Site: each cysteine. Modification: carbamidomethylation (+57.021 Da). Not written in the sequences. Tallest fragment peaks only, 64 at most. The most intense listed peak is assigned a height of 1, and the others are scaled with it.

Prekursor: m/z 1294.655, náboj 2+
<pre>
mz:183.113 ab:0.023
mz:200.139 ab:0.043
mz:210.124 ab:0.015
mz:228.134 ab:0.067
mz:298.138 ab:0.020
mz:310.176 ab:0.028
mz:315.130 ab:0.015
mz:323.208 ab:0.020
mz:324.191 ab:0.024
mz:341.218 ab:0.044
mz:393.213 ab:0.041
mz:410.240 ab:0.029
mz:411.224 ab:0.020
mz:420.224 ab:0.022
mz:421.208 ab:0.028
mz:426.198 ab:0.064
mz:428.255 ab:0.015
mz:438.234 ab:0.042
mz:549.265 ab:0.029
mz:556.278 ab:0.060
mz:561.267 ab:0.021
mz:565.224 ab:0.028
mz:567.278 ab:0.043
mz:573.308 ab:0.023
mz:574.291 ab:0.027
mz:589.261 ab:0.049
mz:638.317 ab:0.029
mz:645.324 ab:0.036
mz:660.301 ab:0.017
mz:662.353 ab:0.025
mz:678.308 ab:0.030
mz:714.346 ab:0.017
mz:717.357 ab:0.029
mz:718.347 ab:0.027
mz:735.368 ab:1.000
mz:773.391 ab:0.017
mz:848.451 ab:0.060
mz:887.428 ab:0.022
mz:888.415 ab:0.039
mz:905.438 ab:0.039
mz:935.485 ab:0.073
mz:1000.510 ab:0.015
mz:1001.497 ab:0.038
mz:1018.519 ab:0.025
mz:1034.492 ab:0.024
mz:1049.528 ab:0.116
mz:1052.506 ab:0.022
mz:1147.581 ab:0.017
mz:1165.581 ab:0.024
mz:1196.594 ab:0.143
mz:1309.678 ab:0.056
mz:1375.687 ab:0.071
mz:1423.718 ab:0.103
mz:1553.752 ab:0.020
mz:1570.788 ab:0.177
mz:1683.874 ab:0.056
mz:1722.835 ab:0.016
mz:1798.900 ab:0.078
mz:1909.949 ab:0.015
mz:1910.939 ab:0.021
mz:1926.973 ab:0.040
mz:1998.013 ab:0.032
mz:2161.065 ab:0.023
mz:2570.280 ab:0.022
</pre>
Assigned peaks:
y(2)+: 310.176
y(3)+: 438.234
y(4)+: 567.278
y(5)+: 638.317
y(6)+: 735.368
y(7)+: 848.451
y(8)+: 935.485
y(9)+: 1049.528
y(10)+: 1196.594
y(11)+: 1309.678
y(12)+: 1423.718
y(13)+: 1570.788
y(14)+: 1683.874
y(15)+: 1798.900
y(16)+: 1926.973
y(17)+: 1998.013
y(18)+: 2161.065
b(2)+: 228.134
b(3)+: 341.218
b(4)+: 428.255
b(6)+: 662.353
b(8)+: 905.438
b(9)+: 1018.519
b(10)+: 1165.581
y(3)-H2O+: 420.224
y(3)-NH3+: 421.208
y(4)-H2O+: 549.265
y(6)-H2O+: 717.357
y(6)-NH3+: 718.347
y(13)-NH3+: 1553.752
y(16)-NH3+: 1909.949
b(2)-H2O+: 210.124
b(3)-H2O+: 323.208
b(3)-NH3+: 324.191
b(4)-H2O+: 410.240
b(4)-NH3+: 411.224
b(5)-H2O+: 573.308
b(5)-NH3+: 574.291
b(6)-NH3+: 645.324
b(7)-NH3+: 773.391
b(8)-H2O+: 887.428
b(8)-NH3+: 888.415
b(9)-H2O+: 1000.510
b(9)-NH3+: 1001.497
b(10)-H2O+: 1147.581
b(12)-NH3+: 1375.687
b(15)-H2O+: 1722.835
a(2)+: 200.139
internal PAE: 298.138
internal AQD: 315.130
internal PAEQ: 426.198
internal PAEQY: 589.261
y(16)-NH3+ isotope: 1910.939
Proposed peptides:
#1 QVISYAQDIFNLFNSIPAEQYK, 0.99
Mods: none
Formula: C120H178N28O36
Monoisotopic mass: 2587.2959 Da
Measured neutral mass: 2587.295 Da

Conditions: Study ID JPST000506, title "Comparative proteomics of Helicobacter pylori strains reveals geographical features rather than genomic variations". Sample conditions: organism: Helicobacter pylori. The protein sample was treated with trypsin for digestion.